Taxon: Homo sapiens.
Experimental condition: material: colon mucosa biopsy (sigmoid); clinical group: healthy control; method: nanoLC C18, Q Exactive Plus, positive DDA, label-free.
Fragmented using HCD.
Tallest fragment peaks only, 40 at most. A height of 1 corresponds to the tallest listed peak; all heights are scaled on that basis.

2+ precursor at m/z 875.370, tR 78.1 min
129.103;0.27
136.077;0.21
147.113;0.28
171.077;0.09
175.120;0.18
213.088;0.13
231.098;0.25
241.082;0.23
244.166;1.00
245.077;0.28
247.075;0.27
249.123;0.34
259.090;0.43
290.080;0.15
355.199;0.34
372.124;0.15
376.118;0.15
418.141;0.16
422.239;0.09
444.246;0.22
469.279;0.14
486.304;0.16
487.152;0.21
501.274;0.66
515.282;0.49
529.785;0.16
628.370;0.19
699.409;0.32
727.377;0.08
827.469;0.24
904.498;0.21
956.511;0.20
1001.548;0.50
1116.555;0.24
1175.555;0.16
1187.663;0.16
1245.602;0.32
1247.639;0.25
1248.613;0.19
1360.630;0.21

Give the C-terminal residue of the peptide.
Lysine, K.

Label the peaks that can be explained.
y1	147.113
y2	244.166
y4	444.246
y5	515.282
y6	628.370
y7	699.409
y8	827.469
y9	956.511
y10	1116.555
y11	1245.602
y12	1360.630
b2	259.090
y1-H2O	129.103
y3-H2O	355.199
b2-H2O	241.082
b3-H2O	372.124
b4-H2O	487.152
a2	231.098
internal DE	245.077
internal MD	247.075
internal EC[Carbamidomethyl]	290.080
internal EMD	376.118
internal C[Carbamidomethyl]EQ	418.141

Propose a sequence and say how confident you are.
{"EEMDEC[Carbamidomethyl]EQALAAEPK": "firm, 99%"}

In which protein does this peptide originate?
Elongation factor 1-gamma (EEF1G, P26641), residues 261 to 275.

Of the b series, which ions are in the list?
b2.